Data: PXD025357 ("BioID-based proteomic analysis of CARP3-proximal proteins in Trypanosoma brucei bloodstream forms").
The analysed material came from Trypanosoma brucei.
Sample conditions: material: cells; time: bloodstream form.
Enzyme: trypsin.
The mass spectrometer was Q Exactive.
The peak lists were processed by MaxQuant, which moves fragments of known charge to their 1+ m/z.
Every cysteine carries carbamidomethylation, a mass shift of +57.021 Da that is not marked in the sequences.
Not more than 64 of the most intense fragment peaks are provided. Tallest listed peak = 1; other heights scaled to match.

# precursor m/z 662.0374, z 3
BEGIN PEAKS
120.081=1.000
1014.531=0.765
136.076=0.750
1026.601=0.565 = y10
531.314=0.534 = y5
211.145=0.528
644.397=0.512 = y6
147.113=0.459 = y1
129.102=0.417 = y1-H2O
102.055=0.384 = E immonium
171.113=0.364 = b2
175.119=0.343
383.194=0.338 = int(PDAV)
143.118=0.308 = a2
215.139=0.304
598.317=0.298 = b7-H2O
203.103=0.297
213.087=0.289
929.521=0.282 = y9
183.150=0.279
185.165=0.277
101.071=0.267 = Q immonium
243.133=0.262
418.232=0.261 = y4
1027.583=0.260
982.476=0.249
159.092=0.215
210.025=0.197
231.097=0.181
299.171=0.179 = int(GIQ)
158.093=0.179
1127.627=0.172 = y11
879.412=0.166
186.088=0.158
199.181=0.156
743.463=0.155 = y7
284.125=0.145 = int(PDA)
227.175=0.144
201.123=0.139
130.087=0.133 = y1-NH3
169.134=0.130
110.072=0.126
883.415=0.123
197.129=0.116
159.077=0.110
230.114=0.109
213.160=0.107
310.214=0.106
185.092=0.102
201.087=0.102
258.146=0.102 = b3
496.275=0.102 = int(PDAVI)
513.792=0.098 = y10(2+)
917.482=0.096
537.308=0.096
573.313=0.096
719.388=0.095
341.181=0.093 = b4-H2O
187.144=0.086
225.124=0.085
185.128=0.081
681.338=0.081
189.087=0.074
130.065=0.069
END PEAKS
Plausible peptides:
* LGSTSLGIQTPDAVIIAAEK (confidence 99%)
Modifications: none
Chemical formula: C87H150N22O30
Precursor mass error: +0.8 ppm
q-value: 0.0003
Protein: Proteasome subunit alpha type-5 (Q9XZG5)
Precursor neutral mass: 1983.090 Da